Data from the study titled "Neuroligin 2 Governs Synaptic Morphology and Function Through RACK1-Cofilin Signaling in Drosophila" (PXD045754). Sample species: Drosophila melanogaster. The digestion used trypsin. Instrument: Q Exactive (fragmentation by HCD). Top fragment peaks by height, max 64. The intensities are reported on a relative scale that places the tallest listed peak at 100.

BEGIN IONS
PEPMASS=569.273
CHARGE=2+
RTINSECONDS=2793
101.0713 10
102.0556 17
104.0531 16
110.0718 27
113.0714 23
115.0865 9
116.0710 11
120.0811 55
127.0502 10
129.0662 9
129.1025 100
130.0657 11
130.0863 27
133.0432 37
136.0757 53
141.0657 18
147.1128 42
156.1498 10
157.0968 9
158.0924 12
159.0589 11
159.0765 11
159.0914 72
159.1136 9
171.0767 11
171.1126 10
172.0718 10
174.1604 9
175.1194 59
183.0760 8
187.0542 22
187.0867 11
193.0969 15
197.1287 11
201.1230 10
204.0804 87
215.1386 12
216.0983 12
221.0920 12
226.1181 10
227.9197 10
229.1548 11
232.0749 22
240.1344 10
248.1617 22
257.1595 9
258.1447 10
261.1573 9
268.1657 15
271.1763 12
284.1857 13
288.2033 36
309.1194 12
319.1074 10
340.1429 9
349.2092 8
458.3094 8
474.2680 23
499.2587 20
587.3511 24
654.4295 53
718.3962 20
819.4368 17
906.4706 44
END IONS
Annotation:
175.12 y1
288.20 y2
474.27 y4
587.35 y5
718.40 y6
819.44 y7
906.47 y8
232.07 b2
319.11 b3
158.09 y1-NH3
271.18 y2-NH3
133.04 a1
204.08 a2
102.06 E immonium
104.05 M immonium
ID: C[Carbamidomethyl]ASTMLGELR (99%)
Modified residues: carbamidomethylation on C1
Cleavages seen: 7 of 9
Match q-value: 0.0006